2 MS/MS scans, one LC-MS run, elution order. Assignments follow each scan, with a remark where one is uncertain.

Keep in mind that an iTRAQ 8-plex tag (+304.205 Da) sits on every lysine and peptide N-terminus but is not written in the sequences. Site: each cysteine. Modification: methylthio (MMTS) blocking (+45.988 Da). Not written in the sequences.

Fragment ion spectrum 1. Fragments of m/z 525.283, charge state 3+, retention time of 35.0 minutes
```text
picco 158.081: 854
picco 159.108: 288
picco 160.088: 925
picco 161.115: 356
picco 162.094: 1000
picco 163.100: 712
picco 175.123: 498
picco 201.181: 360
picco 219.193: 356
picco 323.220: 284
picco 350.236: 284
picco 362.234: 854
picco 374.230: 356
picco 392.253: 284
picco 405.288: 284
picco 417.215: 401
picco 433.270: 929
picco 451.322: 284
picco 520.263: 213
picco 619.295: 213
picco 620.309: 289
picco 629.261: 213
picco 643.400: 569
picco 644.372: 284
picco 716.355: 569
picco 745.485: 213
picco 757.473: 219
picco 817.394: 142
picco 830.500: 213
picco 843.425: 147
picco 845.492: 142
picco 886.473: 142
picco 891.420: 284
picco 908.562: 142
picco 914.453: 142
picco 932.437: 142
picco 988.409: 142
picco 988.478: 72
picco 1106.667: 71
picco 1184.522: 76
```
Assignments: 362.234 (b1); 433.270 (b2); 619.295 (y5); 643.400 (b4); 716.355 (y6); 817.394 (y7)
Top candidate: GAPLNTPVTEDR
Estimated probability: 60%

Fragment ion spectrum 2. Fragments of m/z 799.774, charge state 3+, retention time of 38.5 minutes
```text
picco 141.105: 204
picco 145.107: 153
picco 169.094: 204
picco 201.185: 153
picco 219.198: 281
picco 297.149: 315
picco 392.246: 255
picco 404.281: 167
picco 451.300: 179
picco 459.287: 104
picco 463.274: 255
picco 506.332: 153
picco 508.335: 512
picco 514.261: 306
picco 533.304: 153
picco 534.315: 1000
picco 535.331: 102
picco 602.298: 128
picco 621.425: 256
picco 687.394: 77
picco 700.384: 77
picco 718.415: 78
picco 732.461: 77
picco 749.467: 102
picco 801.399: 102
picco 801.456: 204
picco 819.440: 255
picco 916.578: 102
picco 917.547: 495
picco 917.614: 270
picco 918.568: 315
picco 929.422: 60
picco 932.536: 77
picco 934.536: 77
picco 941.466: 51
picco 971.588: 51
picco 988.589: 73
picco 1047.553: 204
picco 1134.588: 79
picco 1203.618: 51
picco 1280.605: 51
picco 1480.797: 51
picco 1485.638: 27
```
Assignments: 169.094 (int. AP); 392.246 (b1); 459.287 (y6²⁺); 463.274 (b2); 506.332 (a3); 508.335 (y2); 534.315 (b3); 621.425 (y3); 700.384 (b5-H2O); 718.415 (b5); 732.461 (y4-NH3); 749.467 (y4); 801.456 (b6-H2O); 819.440 (b6); 932.536 (b7); 971.588 (y7-NH3); 988.589 (y7); 1047.553 (b8); 1134.588 (b9); 1203.618 (b10-H2O)
Top candidate: SAAPSTLDSSSTAPAQLGK
Estimated probability: 99%
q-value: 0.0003
Protein: Signal recognition particle receptor subunit beta (SRPRB, Q9Y5M8)
Location: 209-227

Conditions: The sample originates from Homo sapiens. Recorded for this sample: strain: Calu-3; material: cells. The peptides result from digestion with trypsin. Instrument for these spectra: TripleTOF 5600.